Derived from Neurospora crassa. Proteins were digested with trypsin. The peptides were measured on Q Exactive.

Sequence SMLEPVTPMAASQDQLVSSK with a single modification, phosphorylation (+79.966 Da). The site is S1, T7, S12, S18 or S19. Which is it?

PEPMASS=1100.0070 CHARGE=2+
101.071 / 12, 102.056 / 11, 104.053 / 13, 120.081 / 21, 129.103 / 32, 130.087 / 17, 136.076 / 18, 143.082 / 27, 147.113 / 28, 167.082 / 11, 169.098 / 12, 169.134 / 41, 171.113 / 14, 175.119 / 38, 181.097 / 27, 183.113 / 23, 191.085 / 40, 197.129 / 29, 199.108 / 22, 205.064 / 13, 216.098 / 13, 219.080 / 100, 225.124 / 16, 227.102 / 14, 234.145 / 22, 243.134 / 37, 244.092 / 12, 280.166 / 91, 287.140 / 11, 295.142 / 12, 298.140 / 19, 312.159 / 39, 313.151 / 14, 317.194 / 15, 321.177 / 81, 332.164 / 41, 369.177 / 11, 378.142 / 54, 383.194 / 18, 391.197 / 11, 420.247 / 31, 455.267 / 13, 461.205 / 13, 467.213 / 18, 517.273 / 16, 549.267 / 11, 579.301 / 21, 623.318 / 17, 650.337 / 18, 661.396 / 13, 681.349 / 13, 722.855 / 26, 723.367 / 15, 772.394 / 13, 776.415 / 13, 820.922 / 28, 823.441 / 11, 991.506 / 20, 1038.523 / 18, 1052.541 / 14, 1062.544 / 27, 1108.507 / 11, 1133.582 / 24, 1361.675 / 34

The observation of y10 at 1062.544, y11 at 1133.582 and y13 at 1361.675 is consistent with T7 and inconsistent with S12. Fits T7, not S1: b2 at 219.080, b3 at 332.164 and b4 at 461.205. Supporting ion data: y3 at 321.177, y4 at 420.247 and y13 at 1361.675. Fit: T7, not S18. Result: site T7, SMLEPVT[+79.9663]PMAASQDQLVSSK.

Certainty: near certain
Assignments:
- imm Q, 101.07
- imm E, 102.06
- imm M, 104.05
- y1-H2O, 129.10
- y1-NH3, 130.09
- y1, 147.11
- a2, 191.09
- b2, 219.08
- y2, 234.15
- y3, 321.18
- b3, 332.16
- int(PVT[+79.9663]), 378.14
- y4, 420.25
- b4, 461.21
- y14-H3PO4^2, 722.86
- y15-H3PO4^2, 772.39
- y7, 776.42
- y16-H3PO4^2, 820.92
- y9, 991.51
- y10, 1062.54
- y11, 1133.58
- y13, 1361.68